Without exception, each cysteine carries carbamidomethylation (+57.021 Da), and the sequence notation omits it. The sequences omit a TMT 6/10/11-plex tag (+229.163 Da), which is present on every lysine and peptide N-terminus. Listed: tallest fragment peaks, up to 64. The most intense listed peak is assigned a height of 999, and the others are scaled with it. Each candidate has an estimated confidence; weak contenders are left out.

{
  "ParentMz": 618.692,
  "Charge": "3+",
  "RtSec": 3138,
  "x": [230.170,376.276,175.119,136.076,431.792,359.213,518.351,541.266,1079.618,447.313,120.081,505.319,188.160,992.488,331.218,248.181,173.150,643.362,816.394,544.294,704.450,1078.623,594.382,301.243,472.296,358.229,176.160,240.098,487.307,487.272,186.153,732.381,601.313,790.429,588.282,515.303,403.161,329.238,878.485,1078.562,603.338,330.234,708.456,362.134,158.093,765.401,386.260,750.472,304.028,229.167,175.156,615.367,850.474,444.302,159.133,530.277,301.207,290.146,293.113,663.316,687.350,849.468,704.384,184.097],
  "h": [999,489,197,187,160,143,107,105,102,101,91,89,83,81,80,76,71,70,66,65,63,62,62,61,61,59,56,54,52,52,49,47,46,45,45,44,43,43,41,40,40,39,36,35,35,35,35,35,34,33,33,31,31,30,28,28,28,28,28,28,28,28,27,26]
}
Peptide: VGEFSGAN[Deamidated]KEK
How sure: good, 90%
Alternative assignments: none close
Modified residues: deamidation on N8
Theoretical neutral mass: 1853.0503 Da
Backbone bonds with an ion: 6 of 10
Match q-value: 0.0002
Protein: Thioredoxin (Txn, P10639)
Organism: Mus musculus
Measured neutral mass: 1853.054 Da
Order not fixed by the main ion series: F4-N8
Fragment assignments:
y1: 376.276
y2: 505.319
y3²⁺: 431.792
b1: 329.238
b2: 386.260
b3: 515.303
b8: 992.488
a1: 301.243
a3: 487.307
imm(F): 120.081
intact tag: 230.170

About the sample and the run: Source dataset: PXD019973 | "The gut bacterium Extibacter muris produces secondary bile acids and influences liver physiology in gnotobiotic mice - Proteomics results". The sample comes from Mus musculus. Recorded for this sample: material: liver. Peptides were generated by digestion with trypsin. The measurements were made on Q Exactive HF.